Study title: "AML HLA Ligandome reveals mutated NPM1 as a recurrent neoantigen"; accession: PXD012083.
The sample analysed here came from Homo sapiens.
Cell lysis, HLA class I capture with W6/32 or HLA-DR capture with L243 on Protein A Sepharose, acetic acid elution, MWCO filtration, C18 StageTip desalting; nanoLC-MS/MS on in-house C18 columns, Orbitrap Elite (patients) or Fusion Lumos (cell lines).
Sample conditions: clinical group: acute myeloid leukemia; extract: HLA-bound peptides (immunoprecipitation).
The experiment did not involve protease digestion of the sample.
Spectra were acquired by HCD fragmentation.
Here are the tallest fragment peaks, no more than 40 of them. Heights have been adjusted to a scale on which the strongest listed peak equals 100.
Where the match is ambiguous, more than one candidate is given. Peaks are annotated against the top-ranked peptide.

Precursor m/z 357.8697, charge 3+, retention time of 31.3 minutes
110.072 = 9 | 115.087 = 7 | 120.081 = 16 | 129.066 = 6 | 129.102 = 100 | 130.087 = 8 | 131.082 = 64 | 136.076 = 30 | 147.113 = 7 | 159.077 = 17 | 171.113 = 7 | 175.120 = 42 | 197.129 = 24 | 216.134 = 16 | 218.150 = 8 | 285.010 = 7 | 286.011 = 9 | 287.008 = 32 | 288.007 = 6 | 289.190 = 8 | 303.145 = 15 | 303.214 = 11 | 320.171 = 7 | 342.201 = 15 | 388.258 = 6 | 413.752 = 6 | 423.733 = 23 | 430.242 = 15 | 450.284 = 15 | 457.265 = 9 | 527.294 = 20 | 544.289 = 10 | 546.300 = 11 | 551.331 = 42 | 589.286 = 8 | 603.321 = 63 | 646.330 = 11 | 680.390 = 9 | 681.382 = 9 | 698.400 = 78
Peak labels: 175.120: y1 +R, 303.214: y2 +K, 450.284: y3 +F, 551.331: y4 +T, 698.400: y5 +F, 413.752: y6(2+) +K, 457.265: y7(2+) +S, 159.077: b2 +SA, 680.390: y5-18, 131.082: a2, 216.134: internal SK, 120.081: immonium F
Candidates: {"SASKFTFKR": 0.99}
Monoisotopic mass: 1070.5873 Da
Intensity explained: 40%